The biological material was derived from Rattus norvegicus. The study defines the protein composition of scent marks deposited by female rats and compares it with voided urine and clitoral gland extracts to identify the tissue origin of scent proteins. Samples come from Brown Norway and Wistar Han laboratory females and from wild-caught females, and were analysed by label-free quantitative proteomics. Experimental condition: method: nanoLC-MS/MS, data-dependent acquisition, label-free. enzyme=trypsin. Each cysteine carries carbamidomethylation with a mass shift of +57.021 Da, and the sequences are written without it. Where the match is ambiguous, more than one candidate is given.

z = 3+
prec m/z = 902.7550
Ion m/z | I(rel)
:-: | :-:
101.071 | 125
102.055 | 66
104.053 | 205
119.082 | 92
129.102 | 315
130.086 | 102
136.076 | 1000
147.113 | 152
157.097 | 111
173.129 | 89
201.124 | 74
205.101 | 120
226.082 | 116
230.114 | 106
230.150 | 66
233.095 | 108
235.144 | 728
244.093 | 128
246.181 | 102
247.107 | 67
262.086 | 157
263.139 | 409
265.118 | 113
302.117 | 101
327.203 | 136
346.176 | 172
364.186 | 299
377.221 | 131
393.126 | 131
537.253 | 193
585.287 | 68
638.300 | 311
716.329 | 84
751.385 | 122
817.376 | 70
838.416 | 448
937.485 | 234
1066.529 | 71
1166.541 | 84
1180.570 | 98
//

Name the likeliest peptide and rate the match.
VYTMSPTKEEMTQNEVSITCMVK (prob. 99%)

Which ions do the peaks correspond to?
147.113 y1 +K, 246.181 y2 +V, 377.221 y3 +M, 537.253 y4 +C, 638.300 y5 +T, 751.385 y6 +I, 838.416 y7 +S, 937.485 y8 +V, 1066.529 y9 +E, 1180.570 y10 +N, 263.139 b2 +VY, 364.186 b3 +T, 1166.541 b10, 129.102 y1-H2O, 130.086 y1-NH3, 346.176 b3-H2O, 235.144 a2, 173.129 internal SI-CO, 201.124 internal SI, 205.101 internal TM-CO, 226.082 internal NE-H2O, 230.114 internal TQ, 230.150 internal TK, 233.095 internal TM, 244.093 internal NE, 247.107 internal YT-H2O, 262.086 internal TC, 265.118 internal YT, 327.203 internal PTK, 393.126 internal TCM, 585.287 internal PTKEE, 716.329 internal PTKEEM, 101.071 Imm-Q, 102.055 Imm-E, 104.053 Imm-M, 136.076 Imm-Y

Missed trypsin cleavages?
The chain stayed uncut after K8, which makes 1.

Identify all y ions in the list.
y1, y2, y3, y4, y5, y6, y7, y8, y9 and y10.

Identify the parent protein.
Ig gamma-1 chain C region (P20759), residues 227 to 249 (shared; other genes: 1).

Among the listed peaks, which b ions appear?
b2, b3 and b10.